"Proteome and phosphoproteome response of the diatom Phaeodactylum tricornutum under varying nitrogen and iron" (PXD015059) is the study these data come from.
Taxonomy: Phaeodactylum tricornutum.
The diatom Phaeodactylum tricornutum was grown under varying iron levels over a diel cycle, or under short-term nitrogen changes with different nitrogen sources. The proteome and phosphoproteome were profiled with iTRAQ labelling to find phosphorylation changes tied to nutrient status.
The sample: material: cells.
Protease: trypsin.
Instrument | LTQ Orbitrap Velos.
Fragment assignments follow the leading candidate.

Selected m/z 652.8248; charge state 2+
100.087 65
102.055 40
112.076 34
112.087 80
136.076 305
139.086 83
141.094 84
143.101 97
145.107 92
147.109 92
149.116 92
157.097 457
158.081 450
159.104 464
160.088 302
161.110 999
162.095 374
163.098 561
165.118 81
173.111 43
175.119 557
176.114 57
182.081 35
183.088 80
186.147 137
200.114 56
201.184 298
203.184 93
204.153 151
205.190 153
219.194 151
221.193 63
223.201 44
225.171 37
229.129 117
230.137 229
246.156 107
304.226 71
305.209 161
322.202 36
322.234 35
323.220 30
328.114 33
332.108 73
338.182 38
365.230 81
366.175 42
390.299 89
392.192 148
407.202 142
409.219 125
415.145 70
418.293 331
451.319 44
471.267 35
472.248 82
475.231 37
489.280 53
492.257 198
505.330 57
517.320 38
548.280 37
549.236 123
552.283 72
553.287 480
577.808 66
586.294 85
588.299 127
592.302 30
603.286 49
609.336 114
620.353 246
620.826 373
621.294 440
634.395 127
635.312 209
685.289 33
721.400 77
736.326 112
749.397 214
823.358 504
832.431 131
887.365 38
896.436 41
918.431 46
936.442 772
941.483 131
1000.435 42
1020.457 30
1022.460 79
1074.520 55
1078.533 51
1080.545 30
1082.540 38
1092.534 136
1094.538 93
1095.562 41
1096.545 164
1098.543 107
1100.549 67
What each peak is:
175.119 → y(1) +R
246.156 → y(2) +A
409.219 → y(3) +Y
685.289 → y(5) +EM(ox)
887.365 → y(7) +SD
418.293 → b(1) +(itraq8)-I
505.330 → b(2) +S
620.353 → b(3) +D
749.397 → b(4) +E
896.436 → b(5) +M(ox)
229.129 → y(2)-NH3
392.192 → y(3)-NH3
492.257 → y(4)-CH4SO
621.294 → y(5)-CH4SO
736.326 → y(6)-CH4SO
823.358 → y(7)-CH4SO
832.431 → b(5)-CH4SO
390.299 → a(1)
721.400 → a(4)
620.826 → p-CH4SO++
102.055 → imm(E)
112.087 → imm(R-NH3)
136.076 → imm(Y)
Assignment: (itraq8)-ISDEM(ox)YAR
Estimated probability: 99%
Also possible: nothing close
Modifications: an iTRAQ 8-plex tag on the N-terminus and oxidation on M5 | Molecular formula: C48[13C]7H89N14[15N]O19S | Calculated monoisotopic mass: 1303.6385 Da | Mass error: -2.6 ppm | Matched intensity: 29% | Species: Phaeodactylum tricornutum | Observed mass: 1303.635 Da | Residues the ladder does not order: none